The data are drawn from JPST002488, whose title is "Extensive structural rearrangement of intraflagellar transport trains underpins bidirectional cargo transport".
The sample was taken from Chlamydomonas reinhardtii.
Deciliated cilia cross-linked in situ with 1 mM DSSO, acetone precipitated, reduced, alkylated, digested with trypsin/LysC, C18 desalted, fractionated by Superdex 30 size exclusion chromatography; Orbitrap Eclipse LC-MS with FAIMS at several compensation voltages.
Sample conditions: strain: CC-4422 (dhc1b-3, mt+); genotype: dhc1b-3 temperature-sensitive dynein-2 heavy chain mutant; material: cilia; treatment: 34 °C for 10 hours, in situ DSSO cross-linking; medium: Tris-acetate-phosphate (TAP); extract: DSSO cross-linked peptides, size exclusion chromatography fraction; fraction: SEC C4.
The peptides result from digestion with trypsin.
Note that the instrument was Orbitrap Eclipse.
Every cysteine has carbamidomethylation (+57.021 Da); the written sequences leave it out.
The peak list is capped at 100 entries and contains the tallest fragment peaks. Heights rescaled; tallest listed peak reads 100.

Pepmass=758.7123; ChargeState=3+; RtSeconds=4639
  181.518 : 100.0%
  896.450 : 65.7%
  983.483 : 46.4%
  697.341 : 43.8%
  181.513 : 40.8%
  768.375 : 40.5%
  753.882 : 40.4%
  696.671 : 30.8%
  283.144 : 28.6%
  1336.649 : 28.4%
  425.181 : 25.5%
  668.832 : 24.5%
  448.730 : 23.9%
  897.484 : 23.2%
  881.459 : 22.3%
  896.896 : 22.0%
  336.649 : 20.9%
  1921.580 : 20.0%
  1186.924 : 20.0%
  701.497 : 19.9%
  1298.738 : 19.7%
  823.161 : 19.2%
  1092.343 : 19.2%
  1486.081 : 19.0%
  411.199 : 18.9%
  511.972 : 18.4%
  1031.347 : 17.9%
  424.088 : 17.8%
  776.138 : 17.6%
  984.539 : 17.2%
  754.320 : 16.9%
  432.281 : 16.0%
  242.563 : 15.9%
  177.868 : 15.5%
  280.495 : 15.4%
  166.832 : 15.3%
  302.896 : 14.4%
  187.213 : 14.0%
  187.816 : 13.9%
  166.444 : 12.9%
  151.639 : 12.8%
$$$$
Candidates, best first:
* YFNVMILGPQQSPYEGGVFK [strong, 90%]
Modifications: none
Chemical formula: C107H156N24O29S
Theoretical neutral mass: 2273.1191 Da
Precursor error: -1.8 ppm
Explained intensity: 39%
Bonds covered: 6 of 19
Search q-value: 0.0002
Source protein: Uncharacterized protein (CHLRE_01g026600v5, A8HQ77)
Protein's organism: Chlamydomonas reinhardtii
Observed mass: 2273.115 Da
Stretches of unproven order: Y1-N3, V4-I6, P9-Q11, P13-K20
Identified fragments: {"283.144": "a2", "411.199": "int GPQQ", "425.181": "b3", "448.730": "y8++", "668.832": "y12++", "697.341": "y13++", "753.882": "y14++", "768.375": "b6", "881.459": "b7", "896.450": "y8", "983.483": "y9", "1336.649": "y12"}